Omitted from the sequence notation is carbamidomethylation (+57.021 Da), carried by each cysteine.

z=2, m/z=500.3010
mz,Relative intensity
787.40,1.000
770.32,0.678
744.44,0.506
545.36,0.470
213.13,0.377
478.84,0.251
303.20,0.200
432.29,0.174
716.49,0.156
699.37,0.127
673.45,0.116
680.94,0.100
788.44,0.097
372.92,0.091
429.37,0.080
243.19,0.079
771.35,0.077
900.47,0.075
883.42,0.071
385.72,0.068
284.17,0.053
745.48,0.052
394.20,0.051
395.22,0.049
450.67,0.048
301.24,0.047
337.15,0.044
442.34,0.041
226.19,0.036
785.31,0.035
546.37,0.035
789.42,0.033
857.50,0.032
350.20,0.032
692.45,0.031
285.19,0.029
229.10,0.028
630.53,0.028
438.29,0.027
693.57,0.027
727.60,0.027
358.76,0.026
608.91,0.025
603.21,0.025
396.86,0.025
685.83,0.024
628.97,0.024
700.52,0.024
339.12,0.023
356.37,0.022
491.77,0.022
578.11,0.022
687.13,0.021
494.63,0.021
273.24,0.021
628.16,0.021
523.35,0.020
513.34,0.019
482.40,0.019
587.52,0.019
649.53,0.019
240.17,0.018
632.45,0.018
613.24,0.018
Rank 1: VIAK[Carbamyl]LEQR (90%)
Elemental formula: C43H78N14O13
Calculated mass: 998.5873 Da
Mass error: +0.2 ppm
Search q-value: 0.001
Protein: Myosin-4 (unc-54, P02566)
Protein positions: 1820-1827
Protein's organism: Caenorhabditis elegans
Precursor neutral mass: 998.587 Da
Fragment assignments: 213.13 is b2; 284.17 is b3; 303.20 is y2; 394.20 is y6++; 432.29 is y3; 438.29 is b4-NH3; 545.36 is y4; 546.37 is y4 iso1; 699.37 is y5-NH3; 700.52 is y5-NH3 iso1; 716.49 is y5; 787.40 is y6; 788.44 is y6 iso1; 900.47 is y7

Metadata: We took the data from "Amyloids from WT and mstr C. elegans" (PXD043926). The sample derives from Caenorhabditis elegans. Protease for the digest: trypsin. Instrument used: Orbitrap Fusion Lumos. Fragmentation used: HCD. MS2 resolution: low (0.5 m/z tolerance).